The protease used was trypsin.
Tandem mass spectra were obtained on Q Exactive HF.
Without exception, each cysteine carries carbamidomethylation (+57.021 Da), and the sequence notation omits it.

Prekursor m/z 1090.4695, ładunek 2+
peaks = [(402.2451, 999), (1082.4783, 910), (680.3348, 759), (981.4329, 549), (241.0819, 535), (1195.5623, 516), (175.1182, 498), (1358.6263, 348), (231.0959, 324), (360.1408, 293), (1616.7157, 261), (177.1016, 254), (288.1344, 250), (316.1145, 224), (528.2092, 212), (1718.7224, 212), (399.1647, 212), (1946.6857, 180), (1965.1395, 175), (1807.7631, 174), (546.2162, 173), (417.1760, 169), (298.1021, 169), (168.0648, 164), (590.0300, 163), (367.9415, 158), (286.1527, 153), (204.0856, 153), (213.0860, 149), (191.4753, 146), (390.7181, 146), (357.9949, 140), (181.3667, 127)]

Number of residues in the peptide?
18 residues in total.

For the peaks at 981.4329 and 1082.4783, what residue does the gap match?
Gap: 101.0454 | Match: threonine (T) | Residue mass: 101.0477

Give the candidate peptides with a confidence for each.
{"EEGFTEEYLTGEDYDVQR": "almost certain, 99%"}

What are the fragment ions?
y(3) 402.2451
y(9) 1082.4783
y(5) 680.3348
y(8) 981.4329
b(2)-H2O 241.0819
y(10) 1195.5623
y(1) 175.1182
y(11) 1358.6263
a(2) 231.0959
int. TEE 360.1408
y(13) 1616.7157
b(3) 316.1145
b(5)-H2O 546.2162
b(3)-H2O 298.1021
y(2)-NH3 286.1527

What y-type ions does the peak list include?
y1, y3, y5, y8, y9, y10, y11 and y13.

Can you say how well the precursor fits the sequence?
By calculation the m/z is 1090.4687, which means an error of +0.7 ppm.

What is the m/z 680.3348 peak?
The ion at m/z 680.3348 is y(5), corresponding to the last 5 residues (YDVQR), charge 1+.

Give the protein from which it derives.
Collagen alpha-1(XI) chain (Col11a1, P20909, Rattus norvegicus), residues 333 to 350.